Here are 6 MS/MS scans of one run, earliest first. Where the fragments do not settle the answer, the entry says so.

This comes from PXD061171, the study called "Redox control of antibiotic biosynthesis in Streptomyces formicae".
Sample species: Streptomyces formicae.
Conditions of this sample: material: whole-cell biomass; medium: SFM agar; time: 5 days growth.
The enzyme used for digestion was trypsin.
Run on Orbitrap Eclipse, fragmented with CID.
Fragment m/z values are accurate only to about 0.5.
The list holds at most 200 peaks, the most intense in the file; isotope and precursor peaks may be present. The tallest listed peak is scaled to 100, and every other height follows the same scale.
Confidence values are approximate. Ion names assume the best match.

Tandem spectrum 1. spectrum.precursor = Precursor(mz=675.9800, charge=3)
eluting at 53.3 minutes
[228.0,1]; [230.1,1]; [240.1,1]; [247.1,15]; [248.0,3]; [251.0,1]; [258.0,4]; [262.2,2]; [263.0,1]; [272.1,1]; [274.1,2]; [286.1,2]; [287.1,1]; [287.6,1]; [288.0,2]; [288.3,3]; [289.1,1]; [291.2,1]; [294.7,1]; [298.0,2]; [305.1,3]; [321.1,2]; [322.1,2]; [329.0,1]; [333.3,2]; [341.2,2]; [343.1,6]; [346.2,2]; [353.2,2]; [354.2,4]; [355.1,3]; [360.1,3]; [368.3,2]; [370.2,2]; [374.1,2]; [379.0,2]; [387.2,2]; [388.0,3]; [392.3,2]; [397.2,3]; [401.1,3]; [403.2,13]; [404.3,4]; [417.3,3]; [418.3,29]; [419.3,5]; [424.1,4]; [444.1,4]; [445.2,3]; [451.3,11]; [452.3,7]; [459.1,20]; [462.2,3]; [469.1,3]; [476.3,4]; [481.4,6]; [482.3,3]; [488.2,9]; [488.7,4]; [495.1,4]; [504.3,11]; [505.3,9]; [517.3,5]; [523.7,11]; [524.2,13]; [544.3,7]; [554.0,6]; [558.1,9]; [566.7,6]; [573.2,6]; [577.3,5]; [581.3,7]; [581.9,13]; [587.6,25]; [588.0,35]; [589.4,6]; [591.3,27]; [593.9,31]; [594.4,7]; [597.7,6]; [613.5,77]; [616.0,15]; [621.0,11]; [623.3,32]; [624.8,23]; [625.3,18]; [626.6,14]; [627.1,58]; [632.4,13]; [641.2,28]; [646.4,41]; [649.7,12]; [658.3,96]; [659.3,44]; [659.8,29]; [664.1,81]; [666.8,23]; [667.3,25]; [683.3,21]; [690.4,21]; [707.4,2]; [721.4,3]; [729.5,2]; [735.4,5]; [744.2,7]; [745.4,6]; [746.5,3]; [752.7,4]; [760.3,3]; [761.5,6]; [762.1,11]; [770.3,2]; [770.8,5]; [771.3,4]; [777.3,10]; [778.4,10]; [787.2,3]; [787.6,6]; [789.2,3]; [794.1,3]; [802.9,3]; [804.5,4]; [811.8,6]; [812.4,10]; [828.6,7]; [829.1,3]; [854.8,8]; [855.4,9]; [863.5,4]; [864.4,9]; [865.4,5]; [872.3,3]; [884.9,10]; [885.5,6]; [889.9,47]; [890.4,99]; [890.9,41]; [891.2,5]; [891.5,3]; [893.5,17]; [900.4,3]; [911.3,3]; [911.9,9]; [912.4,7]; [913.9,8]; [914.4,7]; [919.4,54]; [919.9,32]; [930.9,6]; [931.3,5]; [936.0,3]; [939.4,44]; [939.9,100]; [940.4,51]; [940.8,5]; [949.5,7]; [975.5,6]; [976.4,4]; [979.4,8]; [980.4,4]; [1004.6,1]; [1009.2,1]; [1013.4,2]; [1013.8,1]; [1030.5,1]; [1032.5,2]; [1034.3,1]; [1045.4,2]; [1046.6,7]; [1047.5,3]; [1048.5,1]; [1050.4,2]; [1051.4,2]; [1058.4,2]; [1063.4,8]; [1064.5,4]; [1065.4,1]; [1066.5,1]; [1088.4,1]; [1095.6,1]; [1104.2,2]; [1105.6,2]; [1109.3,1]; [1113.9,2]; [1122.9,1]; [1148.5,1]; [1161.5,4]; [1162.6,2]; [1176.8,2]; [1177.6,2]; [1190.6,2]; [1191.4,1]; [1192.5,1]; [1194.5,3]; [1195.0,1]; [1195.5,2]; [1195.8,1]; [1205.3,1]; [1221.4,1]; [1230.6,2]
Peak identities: b15 2+ 939.9, b14 2+ 890.4, b1 418.3, y12 2+ 641.2, b9 2+ 624.8, y6 690.4, b9-H2O 2+ 616.0, y2 247.1, y3 403.2, y4 504.3, y7 777.3, y8 864.4, y9 979.4, b7 1046.6, b6 975.5, b1 iso1 419.3, y8 iso1 865.4, y3 iso1 404.3, b6 iso1 976.4, b8 1161.5, y9 iso1 980.4, b7 iso1 1047.5, b8 iso1 1162.6
Putative peptide: [+304.2071]-LPDDDDADSSGETRVE selected as M+1
Match probability: 90%
Modifications: a TMTpro tag on the N-terminus

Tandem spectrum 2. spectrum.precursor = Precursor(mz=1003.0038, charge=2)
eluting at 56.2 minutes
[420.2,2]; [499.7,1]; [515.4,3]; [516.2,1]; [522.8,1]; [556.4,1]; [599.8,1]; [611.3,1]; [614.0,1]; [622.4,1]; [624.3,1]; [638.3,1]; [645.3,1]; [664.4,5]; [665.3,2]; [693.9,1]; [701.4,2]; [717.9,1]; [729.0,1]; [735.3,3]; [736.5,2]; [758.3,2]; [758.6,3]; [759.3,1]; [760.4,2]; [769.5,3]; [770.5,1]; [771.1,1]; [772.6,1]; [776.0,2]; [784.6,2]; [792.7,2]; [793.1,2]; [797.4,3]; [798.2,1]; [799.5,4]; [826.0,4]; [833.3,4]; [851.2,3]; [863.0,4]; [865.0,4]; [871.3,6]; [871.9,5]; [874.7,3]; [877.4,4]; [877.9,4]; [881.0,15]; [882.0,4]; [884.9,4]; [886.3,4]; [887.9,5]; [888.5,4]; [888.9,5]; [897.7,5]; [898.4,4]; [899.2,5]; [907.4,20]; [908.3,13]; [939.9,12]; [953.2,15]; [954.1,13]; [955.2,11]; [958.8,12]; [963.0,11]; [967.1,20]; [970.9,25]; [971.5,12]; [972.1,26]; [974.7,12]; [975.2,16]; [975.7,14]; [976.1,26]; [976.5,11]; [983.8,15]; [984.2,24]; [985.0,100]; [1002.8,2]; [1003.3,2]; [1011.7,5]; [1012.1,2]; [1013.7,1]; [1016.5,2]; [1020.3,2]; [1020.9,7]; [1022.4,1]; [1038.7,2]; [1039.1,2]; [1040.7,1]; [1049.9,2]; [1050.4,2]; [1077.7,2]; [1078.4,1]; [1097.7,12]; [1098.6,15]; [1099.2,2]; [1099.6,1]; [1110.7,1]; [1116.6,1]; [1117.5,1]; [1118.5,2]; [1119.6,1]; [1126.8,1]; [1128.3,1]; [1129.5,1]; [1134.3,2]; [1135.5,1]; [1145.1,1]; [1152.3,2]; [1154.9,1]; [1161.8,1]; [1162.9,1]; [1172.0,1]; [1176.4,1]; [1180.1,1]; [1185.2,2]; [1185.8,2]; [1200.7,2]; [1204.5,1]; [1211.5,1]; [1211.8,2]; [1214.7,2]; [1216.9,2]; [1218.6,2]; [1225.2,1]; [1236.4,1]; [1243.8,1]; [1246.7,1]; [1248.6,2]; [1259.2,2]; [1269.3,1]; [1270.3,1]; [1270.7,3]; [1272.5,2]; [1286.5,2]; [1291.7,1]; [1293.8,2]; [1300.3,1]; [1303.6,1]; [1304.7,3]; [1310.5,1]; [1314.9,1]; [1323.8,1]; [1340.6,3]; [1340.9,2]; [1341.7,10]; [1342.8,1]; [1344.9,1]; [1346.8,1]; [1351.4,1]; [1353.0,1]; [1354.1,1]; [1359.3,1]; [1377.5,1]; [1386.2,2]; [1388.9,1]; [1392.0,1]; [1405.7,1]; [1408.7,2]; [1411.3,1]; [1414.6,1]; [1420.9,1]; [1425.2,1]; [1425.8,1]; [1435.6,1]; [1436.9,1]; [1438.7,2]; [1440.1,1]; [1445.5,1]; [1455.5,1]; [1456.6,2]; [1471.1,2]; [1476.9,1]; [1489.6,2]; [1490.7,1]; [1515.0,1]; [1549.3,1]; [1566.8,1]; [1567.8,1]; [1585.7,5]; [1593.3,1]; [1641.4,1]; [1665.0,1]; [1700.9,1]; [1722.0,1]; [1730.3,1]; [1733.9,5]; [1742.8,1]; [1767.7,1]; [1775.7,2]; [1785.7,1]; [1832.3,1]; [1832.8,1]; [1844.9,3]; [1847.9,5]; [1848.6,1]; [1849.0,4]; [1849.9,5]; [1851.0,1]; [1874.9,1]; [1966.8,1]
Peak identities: b6 907.4, y12 1098.6, b6 iso1 908.3, y15 1341.7, y9 871.3, b3 664.4, b16 1733.9, y17 1585.7, y14 1270.7, y8 758.6, b4 735.3, b11 1304.7, b8 1077.7, y16 1456.6, y7 701.4, b3 iso1 665.3, y15 iso1 1342.8
Putative peptide: [+304.2071]-DEDAGDGIGIGTQ[+0.9840]AGAPR
Match probability: 40%

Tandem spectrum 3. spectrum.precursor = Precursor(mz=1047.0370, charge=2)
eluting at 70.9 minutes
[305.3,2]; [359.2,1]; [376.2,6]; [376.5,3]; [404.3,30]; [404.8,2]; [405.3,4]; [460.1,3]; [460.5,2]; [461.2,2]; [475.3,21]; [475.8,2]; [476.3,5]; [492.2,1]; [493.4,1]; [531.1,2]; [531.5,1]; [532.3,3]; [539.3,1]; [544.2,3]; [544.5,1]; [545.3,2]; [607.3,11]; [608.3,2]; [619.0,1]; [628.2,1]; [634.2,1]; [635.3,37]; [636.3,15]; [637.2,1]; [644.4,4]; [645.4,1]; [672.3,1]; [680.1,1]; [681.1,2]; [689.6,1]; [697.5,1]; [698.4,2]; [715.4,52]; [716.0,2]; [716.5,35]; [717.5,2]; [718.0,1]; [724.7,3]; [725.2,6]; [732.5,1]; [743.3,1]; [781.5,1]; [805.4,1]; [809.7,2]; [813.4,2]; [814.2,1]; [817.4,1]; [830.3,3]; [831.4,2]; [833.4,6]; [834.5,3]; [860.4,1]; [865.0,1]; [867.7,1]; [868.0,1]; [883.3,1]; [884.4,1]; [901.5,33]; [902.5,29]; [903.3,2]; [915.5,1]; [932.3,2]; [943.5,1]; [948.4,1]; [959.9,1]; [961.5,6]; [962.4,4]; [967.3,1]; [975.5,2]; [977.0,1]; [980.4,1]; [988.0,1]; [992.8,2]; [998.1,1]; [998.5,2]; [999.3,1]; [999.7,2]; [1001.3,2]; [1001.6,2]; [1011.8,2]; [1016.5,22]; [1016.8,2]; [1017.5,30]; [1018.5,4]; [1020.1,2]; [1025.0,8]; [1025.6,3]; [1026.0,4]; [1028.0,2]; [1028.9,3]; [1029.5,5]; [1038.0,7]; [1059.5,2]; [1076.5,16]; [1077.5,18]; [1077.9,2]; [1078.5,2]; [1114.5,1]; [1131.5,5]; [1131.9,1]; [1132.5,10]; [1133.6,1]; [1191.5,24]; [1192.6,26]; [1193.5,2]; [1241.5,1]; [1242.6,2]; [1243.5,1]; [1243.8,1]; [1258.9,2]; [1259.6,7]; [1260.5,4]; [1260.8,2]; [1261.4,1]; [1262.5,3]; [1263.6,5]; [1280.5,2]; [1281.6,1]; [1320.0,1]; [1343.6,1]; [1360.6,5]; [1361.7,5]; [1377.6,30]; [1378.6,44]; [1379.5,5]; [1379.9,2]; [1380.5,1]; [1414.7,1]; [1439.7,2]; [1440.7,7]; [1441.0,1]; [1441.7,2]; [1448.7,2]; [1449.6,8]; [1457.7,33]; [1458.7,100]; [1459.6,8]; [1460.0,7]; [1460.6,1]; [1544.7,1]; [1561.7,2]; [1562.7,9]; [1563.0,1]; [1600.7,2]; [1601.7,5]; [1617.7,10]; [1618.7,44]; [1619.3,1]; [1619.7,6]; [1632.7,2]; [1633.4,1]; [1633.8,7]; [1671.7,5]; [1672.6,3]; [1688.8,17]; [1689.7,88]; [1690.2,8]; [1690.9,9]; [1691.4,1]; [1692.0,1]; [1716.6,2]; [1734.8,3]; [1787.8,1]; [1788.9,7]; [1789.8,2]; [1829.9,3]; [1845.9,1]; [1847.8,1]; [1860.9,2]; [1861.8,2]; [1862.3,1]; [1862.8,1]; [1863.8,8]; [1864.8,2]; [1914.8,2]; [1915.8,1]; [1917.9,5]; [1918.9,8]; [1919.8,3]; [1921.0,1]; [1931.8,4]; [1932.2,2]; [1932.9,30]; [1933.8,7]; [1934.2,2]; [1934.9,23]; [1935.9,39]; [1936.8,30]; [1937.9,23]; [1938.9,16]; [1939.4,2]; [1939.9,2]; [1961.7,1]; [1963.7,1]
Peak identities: y14 1458.7, y16 1689.7, y7 715.4, y15 1618.7, b10 1378.6, b3 635.3, y9 901.5, b1 404.3, b8 1192.6, y10 1016.5, b2 475.3, b7 1077.5, b3 iso1 636.3, a3 607.3, b12 1562.7, b16 1918.9, y14 iso1 1459.6, b11 1449.6, y14-H2O 1440.7, b13 1633.8, p-H2O 2+ 1038.0, b5 833.4, y11 1131.5, b10 iso1 1379.5, y16-H2O 1671.7, b10-H2O 1360.6, b9 1263.6, y15-NH3 1601.7, b6 962.4, y6 644.4, b15-H2O 1829.9, y16-H2O iso1 1672.6, b5 iso1 834.5, b14 1734.8, y4 460.1, b16 iso1 1919.8, b8 iso1 1193.5, y6 iso1 645.4
Putative peptide: [+304.2071]-VAC[+57.0215]PTQ[+0.9840]DDADALATIAR
Match probability: 70%
Lower-ranked matches: [+304.2071]-VAC[+57.0215]PTQDDADALATIAR selected as M+1, probability 20%
Either deamidation, or the instrument picked a heavier isotope.

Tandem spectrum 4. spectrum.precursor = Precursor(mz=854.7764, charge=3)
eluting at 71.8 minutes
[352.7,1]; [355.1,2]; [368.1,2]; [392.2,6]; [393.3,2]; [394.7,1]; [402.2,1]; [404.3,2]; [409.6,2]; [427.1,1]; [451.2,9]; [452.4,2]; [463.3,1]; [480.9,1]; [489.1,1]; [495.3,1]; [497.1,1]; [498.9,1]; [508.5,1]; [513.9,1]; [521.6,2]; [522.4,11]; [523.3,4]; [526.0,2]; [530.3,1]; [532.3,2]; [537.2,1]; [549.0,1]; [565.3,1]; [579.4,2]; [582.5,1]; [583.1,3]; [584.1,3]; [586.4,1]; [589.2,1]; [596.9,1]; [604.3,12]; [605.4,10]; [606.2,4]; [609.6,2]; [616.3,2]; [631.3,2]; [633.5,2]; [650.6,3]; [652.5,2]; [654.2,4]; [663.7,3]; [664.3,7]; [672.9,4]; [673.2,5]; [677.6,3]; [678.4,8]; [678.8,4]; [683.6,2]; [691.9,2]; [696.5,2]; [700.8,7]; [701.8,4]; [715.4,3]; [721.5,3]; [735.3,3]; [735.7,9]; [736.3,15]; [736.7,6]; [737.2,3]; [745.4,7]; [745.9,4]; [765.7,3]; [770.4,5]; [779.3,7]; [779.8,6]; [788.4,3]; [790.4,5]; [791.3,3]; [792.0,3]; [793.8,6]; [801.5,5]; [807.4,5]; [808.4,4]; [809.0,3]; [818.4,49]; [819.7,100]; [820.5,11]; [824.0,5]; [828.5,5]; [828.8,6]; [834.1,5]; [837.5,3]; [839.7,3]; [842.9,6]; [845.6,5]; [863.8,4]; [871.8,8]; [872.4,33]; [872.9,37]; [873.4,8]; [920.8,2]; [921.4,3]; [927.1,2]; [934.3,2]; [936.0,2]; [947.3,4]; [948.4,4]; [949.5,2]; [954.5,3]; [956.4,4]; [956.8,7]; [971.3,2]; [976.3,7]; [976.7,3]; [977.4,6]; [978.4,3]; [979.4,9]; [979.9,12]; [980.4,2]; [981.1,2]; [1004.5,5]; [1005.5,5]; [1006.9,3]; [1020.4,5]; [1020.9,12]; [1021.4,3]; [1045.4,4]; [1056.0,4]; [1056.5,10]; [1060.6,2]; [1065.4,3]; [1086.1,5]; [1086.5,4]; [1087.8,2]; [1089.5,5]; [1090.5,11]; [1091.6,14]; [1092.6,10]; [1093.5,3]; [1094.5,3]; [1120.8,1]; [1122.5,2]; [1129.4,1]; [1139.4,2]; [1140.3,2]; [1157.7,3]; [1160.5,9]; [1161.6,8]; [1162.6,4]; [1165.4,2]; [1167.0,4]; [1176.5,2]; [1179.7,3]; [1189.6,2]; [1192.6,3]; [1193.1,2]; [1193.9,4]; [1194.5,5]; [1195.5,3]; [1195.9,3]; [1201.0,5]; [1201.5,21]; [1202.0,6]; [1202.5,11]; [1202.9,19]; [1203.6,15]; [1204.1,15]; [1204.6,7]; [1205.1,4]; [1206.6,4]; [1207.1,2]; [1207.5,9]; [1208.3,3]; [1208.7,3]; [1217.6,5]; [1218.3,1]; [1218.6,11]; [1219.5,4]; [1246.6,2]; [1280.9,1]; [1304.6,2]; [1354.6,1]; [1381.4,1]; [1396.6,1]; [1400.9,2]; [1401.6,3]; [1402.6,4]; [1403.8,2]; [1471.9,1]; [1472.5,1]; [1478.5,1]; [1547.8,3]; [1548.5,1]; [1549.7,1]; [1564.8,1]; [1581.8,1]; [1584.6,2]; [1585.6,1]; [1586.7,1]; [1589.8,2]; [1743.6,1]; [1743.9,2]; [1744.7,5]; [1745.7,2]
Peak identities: y5 818.4, b13 2+ 872.4, y12 2+ 736.3, y8 1091.6, b3 604.3, y2 522.4, y8 iso1 1092.6, y15 2+ 979.4, b10 2+ 735.7, y1 451.2, b7 1160.5, y11 2+ 700.8, b1 392.2, b6 1089.5, y7 1004.5, b8 1217.6, b4 790.4, b12 2+ 807.4, y2 iso1 523.3, y9 1206.6, b4 iso1 791.3, y4 721.5, b1 iso1 393.3, y1 iso1 452.4
Putative peptide: [+304.2071]-SPDWWLAGHDSGEPAQAK[+304.2071] selected as M+2
Match probability: 99%
Modifications: a TMTpro tag on the N-terminus and a TMTpro tag on K18

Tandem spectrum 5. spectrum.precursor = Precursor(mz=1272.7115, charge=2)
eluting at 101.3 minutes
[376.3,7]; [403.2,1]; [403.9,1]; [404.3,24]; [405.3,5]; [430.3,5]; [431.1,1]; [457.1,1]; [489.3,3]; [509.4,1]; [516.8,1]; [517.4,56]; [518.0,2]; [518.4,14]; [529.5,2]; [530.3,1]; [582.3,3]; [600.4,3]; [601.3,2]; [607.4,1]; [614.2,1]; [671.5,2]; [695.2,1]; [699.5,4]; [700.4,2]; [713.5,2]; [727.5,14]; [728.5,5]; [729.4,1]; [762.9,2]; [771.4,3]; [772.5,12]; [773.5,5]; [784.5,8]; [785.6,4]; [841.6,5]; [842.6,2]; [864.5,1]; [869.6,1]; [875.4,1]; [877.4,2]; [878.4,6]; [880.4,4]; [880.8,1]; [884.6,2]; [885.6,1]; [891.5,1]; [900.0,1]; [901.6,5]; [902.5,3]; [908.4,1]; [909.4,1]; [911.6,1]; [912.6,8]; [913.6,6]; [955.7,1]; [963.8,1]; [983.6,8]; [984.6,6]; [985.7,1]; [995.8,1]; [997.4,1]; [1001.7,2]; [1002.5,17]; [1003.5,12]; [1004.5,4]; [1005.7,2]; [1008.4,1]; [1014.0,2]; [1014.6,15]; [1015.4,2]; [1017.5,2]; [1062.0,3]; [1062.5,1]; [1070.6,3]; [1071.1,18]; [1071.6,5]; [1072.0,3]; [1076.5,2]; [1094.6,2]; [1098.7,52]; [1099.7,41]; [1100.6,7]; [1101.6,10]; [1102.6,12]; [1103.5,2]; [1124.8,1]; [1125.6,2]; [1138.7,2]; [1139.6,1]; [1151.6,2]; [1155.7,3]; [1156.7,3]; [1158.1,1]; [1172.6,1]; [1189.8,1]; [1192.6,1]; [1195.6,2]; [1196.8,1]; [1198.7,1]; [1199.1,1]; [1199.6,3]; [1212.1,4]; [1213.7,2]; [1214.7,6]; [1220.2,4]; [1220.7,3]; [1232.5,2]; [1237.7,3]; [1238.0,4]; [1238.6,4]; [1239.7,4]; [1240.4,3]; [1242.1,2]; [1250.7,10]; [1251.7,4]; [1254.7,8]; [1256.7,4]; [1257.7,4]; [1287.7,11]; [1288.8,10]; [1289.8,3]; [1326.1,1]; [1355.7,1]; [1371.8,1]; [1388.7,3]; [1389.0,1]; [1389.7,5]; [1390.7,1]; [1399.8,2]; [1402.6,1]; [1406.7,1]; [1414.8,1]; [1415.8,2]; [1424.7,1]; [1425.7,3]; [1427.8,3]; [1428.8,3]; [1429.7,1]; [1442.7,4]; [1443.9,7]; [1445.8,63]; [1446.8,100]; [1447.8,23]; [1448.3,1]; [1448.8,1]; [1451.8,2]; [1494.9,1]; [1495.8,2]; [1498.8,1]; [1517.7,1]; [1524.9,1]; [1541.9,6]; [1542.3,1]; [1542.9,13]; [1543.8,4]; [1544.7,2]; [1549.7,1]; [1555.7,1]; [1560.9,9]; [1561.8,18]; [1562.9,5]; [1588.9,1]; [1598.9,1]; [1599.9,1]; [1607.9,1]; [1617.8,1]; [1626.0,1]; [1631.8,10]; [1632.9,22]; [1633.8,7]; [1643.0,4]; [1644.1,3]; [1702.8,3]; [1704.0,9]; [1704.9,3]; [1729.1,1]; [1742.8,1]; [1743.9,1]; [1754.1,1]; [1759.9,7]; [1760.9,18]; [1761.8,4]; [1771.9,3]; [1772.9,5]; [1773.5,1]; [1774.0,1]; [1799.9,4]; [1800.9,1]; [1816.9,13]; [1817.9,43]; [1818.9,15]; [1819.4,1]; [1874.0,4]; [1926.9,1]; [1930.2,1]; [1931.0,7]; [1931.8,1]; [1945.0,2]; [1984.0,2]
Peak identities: y14 1445.8, b2 517.4, b9 1098.7, b9 iso1 1099.7, b1 404.3, y10 1002.5, b4 727.5, y15-H2O 1542.9, y19 1816.9, y10 iso1 1003.5, y8 772.5, y12 1287.7, y12 iso1 1288.8, y16 1631.8, y11 1101.6, y15 1560.9, b8 983.6, b5 784.5, b7 912.6, a1 376.3, y18 1759.9, b13 1541.9, b4 iso1 728.5, y4 430.3, y9 901.6, b1 iso1 405.3, y8 iso1 773.5, b6 841.6, b11 1256.7, b5 iso1 785.6, b12 1442.7, b11 iso1 1257.7, b14 1643.0, a4 699.5, y19-NH3 1799.9, y18 2+ 880.4, a2 489.3, y14-H2O 1427.8, b10 1155.7, y6 600.4, b10 iso1 1156.7, y9 iso1 902.5, y13 1388.7, y17 1702.8, b15 1771.9, b14 iso1 1644.1, b6 iso1 842.6, a7 884.6, y7 671.5, y19-NH3 iso1 1800.9, y4 iso1 431.1
Putative peptide: [+304.2071]-VLPLGGAADGTWVTETAAVAALR selected as M+1
Match probability: 99%
Modifications: a TMTpro tag on the N-terminus

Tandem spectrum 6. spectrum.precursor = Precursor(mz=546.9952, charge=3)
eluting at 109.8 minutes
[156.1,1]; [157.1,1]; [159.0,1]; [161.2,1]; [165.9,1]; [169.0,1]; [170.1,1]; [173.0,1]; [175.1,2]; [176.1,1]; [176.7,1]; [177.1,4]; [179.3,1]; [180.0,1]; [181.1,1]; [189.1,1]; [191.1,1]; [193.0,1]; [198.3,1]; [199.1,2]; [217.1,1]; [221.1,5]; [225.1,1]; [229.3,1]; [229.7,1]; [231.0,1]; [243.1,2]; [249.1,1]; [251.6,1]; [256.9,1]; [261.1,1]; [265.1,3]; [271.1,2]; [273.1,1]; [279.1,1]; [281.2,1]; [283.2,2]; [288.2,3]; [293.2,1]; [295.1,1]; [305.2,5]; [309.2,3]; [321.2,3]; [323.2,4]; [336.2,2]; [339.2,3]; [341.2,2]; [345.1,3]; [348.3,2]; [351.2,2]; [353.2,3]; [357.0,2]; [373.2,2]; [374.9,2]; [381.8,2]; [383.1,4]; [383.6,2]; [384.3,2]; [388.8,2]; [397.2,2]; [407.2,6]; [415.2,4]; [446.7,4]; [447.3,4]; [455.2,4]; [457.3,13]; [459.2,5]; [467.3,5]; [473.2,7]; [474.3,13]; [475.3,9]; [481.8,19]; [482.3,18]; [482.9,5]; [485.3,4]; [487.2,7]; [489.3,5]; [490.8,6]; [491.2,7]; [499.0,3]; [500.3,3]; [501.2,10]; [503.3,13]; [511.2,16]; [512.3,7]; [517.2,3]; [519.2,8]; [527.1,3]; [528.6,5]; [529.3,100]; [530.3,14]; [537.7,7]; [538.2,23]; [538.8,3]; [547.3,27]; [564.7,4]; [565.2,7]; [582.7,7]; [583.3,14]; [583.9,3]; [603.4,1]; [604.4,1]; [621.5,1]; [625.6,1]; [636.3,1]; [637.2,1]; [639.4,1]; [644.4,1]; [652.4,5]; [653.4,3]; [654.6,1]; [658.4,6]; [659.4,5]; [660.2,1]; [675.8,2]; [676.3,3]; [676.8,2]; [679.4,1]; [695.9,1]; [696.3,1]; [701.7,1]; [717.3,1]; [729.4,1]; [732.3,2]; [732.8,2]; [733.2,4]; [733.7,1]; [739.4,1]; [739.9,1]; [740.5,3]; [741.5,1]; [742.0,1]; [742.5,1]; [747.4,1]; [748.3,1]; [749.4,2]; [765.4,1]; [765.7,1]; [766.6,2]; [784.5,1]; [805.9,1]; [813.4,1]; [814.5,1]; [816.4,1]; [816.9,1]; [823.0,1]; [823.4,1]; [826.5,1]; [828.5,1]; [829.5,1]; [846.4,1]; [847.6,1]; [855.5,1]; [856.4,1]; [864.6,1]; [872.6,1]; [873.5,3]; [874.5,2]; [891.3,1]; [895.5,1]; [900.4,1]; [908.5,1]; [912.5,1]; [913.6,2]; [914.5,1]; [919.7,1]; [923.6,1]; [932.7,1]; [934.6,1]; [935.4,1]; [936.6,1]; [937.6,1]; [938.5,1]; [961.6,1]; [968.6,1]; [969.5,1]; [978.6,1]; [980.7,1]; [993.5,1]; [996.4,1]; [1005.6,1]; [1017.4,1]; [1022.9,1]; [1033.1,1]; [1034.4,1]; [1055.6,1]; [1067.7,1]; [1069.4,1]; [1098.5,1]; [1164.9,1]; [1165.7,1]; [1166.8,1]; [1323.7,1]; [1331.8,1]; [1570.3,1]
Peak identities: b8-H2O 2+ 538.2, b7-H2O 2+ 481.8, a2 511.2, b9 2+ 583.3, y3-NH3 457.3, y3 474.3, b7 2+ 490.8, y5 658.4, b3 652.4, y8 873.5, y2 288.2, y8 iso1 874.5
Putative peptide: [+304.2071]-AYLIGSALAWLR selected as M+1
Match probability: 85%
Modifications: a TMTpro tag on the N-terminus